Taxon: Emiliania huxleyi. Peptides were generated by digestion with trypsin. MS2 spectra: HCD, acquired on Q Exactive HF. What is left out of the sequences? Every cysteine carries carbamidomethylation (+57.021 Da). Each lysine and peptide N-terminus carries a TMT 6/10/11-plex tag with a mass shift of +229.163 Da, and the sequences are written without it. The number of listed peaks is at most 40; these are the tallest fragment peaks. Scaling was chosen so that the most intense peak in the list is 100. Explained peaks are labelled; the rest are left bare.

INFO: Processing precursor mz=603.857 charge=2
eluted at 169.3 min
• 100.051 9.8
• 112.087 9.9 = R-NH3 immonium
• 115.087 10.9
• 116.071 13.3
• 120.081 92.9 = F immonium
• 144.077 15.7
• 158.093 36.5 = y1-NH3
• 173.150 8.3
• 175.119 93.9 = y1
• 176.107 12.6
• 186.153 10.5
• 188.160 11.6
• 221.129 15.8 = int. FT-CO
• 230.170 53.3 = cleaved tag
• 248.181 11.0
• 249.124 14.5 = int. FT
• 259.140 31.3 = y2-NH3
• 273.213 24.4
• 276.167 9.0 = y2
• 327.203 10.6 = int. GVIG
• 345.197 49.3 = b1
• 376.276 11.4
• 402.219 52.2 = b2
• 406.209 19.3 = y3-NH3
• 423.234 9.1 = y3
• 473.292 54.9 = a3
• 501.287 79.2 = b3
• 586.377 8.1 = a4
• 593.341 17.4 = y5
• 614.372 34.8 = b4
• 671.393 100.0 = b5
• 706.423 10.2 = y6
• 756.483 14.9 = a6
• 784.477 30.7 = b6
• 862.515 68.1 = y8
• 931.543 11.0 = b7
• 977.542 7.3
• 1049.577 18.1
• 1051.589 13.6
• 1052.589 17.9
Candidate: DGVIGLFTR (prob. 99%)
Formula: C52[13C]4H92N13[15N]O15
Explained intensity: 83%
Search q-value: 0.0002
Neutral mass: 1205.699 Da
Residues whose order the peaks leave open: none